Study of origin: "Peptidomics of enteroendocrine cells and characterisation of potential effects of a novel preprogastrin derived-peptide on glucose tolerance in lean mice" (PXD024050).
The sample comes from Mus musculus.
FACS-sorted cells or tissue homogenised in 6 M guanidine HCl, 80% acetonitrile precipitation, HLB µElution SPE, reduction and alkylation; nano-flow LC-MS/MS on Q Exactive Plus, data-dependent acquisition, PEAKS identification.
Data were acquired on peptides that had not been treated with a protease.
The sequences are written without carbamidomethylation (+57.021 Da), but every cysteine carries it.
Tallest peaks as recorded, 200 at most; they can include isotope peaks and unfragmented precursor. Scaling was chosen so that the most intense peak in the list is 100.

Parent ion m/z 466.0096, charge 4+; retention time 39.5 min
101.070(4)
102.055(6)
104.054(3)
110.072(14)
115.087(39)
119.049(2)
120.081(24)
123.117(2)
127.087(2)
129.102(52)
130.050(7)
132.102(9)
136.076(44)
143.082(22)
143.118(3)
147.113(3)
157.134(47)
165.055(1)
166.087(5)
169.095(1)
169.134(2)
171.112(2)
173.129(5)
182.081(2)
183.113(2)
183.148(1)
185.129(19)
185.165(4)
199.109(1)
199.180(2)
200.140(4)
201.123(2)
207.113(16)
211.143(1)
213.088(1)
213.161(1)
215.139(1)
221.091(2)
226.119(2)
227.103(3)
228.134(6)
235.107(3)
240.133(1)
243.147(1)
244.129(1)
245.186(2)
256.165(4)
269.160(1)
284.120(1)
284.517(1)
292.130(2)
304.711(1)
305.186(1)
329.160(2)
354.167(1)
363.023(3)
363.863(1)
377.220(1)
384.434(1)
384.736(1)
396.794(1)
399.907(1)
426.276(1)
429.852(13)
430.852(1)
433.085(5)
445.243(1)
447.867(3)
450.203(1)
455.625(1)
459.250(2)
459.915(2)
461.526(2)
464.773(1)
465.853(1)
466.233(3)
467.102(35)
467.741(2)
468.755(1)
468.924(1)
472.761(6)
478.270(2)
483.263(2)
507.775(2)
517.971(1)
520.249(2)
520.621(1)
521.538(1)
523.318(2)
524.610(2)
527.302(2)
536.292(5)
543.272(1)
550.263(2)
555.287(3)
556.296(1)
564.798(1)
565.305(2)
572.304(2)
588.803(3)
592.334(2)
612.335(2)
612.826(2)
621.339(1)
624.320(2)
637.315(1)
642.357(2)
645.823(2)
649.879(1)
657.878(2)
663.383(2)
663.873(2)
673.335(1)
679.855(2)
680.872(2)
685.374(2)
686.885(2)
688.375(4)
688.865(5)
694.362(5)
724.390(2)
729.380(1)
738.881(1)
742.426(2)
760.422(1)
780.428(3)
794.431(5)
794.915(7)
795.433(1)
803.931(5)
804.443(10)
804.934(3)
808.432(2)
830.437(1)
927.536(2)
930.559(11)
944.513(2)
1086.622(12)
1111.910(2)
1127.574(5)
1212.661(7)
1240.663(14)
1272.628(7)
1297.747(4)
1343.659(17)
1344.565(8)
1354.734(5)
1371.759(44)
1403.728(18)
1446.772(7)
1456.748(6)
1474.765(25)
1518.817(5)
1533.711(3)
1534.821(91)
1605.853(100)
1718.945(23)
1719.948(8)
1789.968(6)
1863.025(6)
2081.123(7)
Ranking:
- AAIAYGLDKREGEKNIL (prob. 0.99)
Chemical formula: C82H137N23O26; Calculated monoisotopic mass: 1860.0105 Da; Error: -0.7 ppm; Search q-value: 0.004; Protein: Endoplasmic reticulum chaperone BiP (Hspa5, P20029); Location: 206-222; Taxon: Mus musculus; Order not fixed by the main ion series: L7-D8, K9-N15
Identified fragments:
- 102.055: Imm-E
- 115.087: a2
- 132.102: y1
- 136.076: Imm-Y
- 143.082: b2
- 143.118: int GL-CO
- 157.134: int AI-CO
- 171.112: int GL
- 185.129: int AI
- 200.140: int NI-CO
- 207.113: int AY-CO
- 221.091: int YG
- 228.134: int NI
- 235.107: int AY
- 243.147: int KN
- 244.129: int DK
- 245.186: y2
- 256.165: b3
- 292.130: int AYG
- 642.357: b7-H2O
- 657.878: y11 2+
- 794.431: y14-H2O 2+
- 794.915: y14-NH3 2+
- 1086.622: y9
- 1354.734: y12-NH3
- 1371.759: y12
- 1534.821: y13
- 1605.853: y14
- 1718.945: y15
- 1719.948: y15 13C
- 1789.968: y16